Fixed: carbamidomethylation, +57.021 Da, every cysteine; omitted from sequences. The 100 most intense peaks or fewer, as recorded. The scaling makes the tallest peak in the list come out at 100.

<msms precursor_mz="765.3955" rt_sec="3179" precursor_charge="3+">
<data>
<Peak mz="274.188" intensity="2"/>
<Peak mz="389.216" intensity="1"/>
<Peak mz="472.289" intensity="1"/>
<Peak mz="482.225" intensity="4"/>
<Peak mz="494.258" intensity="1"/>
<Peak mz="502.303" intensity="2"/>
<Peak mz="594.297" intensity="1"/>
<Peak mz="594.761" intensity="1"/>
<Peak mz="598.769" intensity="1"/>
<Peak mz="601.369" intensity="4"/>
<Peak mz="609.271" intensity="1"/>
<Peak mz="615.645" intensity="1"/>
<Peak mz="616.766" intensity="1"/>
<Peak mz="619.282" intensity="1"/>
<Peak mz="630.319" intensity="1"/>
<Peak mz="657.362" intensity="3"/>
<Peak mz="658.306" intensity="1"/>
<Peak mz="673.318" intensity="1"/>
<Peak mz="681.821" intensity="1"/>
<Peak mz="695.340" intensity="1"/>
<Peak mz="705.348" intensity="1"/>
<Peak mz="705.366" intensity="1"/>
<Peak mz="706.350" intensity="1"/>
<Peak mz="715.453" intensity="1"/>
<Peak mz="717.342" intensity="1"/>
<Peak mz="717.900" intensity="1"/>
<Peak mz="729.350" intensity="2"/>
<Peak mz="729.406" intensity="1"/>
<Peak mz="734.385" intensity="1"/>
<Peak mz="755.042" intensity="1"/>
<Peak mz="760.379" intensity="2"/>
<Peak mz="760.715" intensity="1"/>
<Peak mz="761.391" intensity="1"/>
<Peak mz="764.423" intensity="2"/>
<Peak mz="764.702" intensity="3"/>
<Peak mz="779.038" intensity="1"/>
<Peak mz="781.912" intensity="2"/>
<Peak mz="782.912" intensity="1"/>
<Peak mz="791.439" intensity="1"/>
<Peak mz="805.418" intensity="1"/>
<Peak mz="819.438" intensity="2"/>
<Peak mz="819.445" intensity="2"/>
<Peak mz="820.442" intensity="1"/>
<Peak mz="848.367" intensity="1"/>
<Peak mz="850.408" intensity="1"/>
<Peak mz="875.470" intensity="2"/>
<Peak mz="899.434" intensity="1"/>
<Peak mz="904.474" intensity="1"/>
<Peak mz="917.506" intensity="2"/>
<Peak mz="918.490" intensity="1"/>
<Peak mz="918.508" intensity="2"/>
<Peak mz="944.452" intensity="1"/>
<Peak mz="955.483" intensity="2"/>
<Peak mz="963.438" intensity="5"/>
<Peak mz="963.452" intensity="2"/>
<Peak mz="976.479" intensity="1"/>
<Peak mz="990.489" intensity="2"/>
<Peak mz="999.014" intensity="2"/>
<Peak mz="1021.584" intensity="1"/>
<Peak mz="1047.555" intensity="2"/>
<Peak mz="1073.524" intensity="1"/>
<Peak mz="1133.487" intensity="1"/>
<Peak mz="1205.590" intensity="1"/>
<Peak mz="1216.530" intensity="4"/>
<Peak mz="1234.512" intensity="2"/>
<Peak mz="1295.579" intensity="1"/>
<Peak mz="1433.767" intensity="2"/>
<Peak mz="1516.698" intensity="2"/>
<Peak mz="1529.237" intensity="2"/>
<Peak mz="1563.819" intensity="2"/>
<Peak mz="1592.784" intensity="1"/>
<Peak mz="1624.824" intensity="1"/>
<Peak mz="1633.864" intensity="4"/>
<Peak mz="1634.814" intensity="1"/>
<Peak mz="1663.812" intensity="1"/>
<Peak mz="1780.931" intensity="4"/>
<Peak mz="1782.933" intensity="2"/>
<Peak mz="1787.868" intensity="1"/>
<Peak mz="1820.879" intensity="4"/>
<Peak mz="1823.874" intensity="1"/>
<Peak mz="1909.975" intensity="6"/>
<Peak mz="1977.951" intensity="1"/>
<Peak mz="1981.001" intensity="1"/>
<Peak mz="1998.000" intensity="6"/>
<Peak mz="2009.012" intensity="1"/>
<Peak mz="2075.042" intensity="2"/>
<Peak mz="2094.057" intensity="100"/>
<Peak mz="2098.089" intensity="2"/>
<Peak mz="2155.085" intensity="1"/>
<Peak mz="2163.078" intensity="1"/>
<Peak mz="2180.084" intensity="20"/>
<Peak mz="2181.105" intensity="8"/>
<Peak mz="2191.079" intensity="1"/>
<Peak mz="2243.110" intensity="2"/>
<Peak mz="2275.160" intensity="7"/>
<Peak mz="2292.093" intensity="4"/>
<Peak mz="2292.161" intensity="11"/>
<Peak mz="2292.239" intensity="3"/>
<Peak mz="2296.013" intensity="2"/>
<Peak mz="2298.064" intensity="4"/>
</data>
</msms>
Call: ISPSEFAEQFKDNSIVLDVR
Chance of being right: 0.99
Mods: none
Chemical formula: C102H160N26O34
Monoisotopic mass: 2293.1590 Da
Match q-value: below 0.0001
Precursor neutral mass: 2293.165 Da
Order taken from the database: I1-S2, Q9-I15, V19-R20
Fragment assignments: 274.188 is y2, 389.216 is y3, 502.303 is y4, 601.369 is y5, 1433.767 is y12, 781.912 is y13++, 1633.864 is y14, 1780.931 is y15, 1909.975 is y16, 955.483 is y16++, 999.014 is y17++, 2094.057 is y18, 990.489 is y17-NH3++, 2163.078 is y19-H2O, 681.821 is b12-NH3++

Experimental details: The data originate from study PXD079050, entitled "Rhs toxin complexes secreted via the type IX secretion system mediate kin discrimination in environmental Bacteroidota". Source species: Chryseobacterium nematophagum. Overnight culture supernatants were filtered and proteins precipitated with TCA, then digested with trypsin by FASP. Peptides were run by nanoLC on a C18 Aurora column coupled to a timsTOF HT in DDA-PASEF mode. Proteolytic enzyme: trypsin. Recorded on timsTOF HT.